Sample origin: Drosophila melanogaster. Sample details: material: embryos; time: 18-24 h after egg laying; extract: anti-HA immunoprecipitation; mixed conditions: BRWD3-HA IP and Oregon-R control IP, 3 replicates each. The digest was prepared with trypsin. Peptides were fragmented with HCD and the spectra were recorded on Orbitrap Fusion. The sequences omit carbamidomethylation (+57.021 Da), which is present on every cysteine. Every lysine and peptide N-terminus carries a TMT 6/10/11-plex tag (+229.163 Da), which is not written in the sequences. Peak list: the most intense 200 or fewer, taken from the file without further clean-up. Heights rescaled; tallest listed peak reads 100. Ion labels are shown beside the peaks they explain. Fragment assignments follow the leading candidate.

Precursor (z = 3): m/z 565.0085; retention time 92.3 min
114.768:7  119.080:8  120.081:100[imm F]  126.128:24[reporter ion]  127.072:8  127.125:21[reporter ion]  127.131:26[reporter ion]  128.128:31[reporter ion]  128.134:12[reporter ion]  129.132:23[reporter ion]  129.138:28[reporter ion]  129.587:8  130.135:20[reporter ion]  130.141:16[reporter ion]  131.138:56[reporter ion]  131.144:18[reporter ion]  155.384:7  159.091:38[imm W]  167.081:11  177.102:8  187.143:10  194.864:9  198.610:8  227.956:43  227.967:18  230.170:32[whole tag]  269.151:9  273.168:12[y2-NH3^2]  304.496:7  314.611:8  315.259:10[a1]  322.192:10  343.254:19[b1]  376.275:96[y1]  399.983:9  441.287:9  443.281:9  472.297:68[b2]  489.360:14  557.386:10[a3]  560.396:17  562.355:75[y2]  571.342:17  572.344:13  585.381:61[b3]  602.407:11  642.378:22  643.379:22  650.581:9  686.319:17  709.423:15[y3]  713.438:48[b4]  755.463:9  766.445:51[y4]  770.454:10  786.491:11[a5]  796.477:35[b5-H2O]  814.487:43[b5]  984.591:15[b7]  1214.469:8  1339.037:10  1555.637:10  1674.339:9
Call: LELQTLGFWK
How sure: 99%
Other contenders: nothing close
Mods: only the fixed ones | Molecular formula: C76[13C]8H131N15[15N]2O19 | Theoretical neutral mass: 1692.0016 Da | Error: +1.2 ppm | Bond coverage: 9 of 9 | Measured neutral mass: 1692.004 Da | Order taken from the database: none